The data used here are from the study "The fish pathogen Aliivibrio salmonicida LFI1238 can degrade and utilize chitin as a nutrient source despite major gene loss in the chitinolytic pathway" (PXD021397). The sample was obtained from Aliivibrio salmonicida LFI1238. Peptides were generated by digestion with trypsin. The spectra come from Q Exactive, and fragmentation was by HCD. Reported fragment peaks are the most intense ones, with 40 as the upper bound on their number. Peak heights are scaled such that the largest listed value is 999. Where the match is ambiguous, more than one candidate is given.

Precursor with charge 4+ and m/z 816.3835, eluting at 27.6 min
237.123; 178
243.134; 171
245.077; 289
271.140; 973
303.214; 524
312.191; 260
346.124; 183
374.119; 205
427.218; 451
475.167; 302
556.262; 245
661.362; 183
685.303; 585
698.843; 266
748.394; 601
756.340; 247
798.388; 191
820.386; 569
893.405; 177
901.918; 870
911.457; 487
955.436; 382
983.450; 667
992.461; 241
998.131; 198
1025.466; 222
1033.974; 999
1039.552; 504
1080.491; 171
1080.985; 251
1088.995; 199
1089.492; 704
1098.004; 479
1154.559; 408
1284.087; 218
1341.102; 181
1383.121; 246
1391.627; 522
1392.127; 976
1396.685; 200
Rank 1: AQAPITDEEIQTYYNENQDKYSTQEKR [0.99]
Chemical formula: C139H212N38O53 | Mass error: -0.4 ppm | Observed mass: 3261.505 Da | Order not fixed by the main ion series: A1-A3, P4-I5, D7-E9, N15-E16, N17-D19, T23-E25, K26-R27
Assignments: 303.214 y2+ | 661.362 y5+ | 748.394 y6+ | 911.457 y7+ | 1039.552 y8+ | 1396.685 y11+ | 698.843 y11++ | 820.386 y13++ | 901.918 y14++ | 983.450 y15++ | 1033.974 y16++ | 1098.004 y17++ | 1341.102 y21++ | 1391.627 y22++ | 998.131 y24+++ | 271.140 b3+ | 955.436 b9+ | 893.405 y14-NH3++ | 1025.466 y16-NH3++ | 1088.995 y17-H2O++ | 1089.492 y17-NH3++ | 1383.121 y22-NH3++ | 243.134 internal EI | 245.077 internal DE | 312.191 internal PIT | 346.124 internal TDE | 374.119 internal DEE | 427.218 internal PITD | 475.167 internal TDEE | 556.262 internal PITDE | 685.303 internal PITDEE | 1392.127 y22++ 13C